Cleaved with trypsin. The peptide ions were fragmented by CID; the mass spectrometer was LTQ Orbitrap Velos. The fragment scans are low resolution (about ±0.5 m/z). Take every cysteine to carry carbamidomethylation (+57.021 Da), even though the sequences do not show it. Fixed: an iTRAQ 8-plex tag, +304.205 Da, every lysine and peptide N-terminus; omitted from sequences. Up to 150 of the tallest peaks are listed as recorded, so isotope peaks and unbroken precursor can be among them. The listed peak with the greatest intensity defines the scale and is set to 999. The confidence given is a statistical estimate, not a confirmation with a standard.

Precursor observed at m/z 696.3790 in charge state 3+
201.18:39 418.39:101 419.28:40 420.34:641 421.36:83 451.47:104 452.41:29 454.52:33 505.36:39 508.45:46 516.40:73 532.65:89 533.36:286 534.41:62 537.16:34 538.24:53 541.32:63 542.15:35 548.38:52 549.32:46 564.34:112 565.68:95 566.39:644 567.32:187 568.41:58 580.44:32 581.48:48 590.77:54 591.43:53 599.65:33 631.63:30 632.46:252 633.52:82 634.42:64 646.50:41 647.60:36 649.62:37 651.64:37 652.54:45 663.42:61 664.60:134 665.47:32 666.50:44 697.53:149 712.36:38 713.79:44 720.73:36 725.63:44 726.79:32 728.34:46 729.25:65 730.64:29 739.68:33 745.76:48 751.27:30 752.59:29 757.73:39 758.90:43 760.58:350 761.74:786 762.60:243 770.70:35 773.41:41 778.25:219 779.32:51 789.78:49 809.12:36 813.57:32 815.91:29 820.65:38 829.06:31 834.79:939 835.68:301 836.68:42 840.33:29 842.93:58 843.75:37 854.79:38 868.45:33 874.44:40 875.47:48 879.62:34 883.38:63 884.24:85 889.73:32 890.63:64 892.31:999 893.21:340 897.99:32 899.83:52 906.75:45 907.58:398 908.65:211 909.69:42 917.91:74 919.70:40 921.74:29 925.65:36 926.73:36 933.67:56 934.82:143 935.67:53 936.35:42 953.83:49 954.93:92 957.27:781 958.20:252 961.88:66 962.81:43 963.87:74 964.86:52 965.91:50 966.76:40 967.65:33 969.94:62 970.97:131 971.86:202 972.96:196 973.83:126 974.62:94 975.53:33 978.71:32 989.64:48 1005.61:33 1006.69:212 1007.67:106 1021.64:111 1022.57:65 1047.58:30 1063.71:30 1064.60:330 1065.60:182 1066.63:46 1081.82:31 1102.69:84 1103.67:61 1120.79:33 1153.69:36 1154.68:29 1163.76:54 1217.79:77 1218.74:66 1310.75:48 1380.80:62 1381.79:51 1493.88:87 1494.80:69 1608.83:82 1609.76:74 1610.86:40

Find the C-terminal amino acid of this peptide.
Arginine (R)

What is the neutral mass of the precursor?
2086.115 Da, from (m/z − 1.00728) × 3.

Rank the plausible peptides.
1. DIVQFVPFRDYIDR [99%]

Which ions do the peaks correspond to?
y4 = 566.39; y8++ = 541.32; y10++ = 664.60; y12++ = 778.25; y13++ = 834.79; b1 = 420.34; b2 = 533.36; b3 = 632.46; b4 = 760.58; b5 = 907.58; b6 = 1006.69; b10++ = 761.74; b13++ = 957.27; y4-H2O = 548.38; y5-H2O = 663.42; y8-NH3 = 1064.60; b6-NH3 = 989.64; a2 = 505.36; b1 isotope = 421.36; b2 isotope = 534.41; y4 isotope = 567.32; b3 isotope = 633.52; b5 isotope = 908.65; b6 isotope = 1007.67; y8-NH3 isotope = 1065.60